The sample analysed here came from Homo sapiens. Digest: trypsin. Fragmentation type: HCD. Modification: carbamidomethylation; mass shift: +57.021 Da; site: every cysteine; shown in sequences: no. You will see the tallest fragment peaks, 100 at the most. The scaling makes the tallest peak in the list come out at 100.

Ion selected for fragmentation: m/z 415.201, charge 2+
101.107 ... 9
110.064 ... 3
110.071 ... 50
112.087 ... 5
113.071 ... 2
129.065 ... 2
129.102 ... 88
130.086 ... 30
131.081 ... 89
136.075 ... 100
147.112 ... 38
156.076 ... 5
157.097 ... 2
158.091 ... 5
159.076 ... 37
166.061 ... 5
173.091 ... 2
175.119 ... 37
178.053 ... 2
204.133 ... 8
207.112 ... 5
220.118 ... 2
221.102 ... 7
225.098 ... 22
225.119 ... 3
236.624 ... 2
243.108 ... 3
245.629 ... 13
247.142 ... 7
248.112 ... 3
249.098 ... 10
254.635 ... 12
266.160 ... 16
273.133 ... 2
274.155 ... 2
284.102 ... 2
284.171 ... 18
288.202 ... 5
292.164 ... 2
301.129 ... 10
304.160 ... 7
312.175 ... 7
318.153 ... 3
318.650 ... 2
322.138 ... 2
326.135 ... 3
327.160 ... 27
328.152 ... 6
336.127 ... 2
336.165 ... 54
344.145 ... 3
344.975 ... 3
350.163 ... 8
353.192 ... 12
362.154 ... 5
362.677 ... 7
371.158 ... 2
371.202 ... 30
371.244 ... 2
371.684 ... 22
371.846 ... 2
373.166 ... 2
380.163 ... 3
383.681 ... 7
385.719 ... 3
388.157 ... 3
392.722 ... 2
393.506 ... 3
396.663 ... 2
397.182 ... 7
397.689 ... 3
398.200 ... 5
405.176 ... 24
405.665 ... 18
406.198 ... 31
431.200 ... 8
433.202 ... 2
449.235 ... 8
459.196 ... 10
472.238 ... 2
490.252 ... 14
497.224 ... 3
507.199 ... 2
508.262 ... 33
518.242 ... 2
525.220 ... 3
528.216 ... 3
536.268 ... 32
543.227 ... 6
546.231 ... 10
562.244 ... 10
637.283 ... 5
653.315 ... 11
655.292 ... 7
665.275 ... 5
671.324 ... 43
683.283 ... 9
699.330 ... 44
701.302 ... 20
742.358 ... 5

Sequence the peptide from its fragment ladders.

Precursor (2+) at m/z 415.201: neutral mass 828.387 Da.

In the y series, reading runs from the C-terminus and begins at water plus a proton (19.018):
y1 147.112: +128.094 = K
y2 284.171: +137.059 = H
y3 371.202: +87.031 = S
y4 508.262: +137.060 = H
y5 671.324: +163.062 = Y
y6 742.358: +71.034 = A
Beyond the last y ion, up to the whole peptide (MH+): 87.04 = S

Stepping through the b ions from the N-terminus, beginning from a proton (1.007):
b2 159.076: +158.069 = possibly A + S, or G + T
b3 322.138: +163.062 = Y
b4 459.196: +137.058 = H
b5 546.231: +87.035 = S
b6 683.283: +137.052 = H
Final b -> MH+ less water: 128.10 = K

This spectrum was matched to SAYHSHK, which has a computed mass of 828.388 Da.

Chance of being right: 0.99
Explained peaks:
ion	m/z
immonium Y	136.075
a2	131.081
y1-H2O	129.102
y5++	336.165
immonium H	110.071
y5	671.324
y1	147.112
b2	159.076
y4	508.262
parent-H2O++	406.198
y1-NH3	130.086
y3	371.202
y5-H2O++	327.160
y6++	371.684
int. HS	225.098
y2	284.171
y2-H2O	266.160
y4-H2O	490.252
y4-H2O++	245.629
y3-H2O	353.192
y4++	254.635
y5-H2O	653.315
b5	546.231
b4	459.196
int. YH	301.129
immonium K	101.107
b6	683.283
a4	431.200
y6-H2O++	362.677
a6	655.292
int. HSH	362.154
y6	742.358
b6-H2O	665.275
int. HSH-H2O	344.145
int. YHSH	525.220
int. YHS	388.157
b5-H2O	528.216
int. YH-CO	273.133
b3	322.138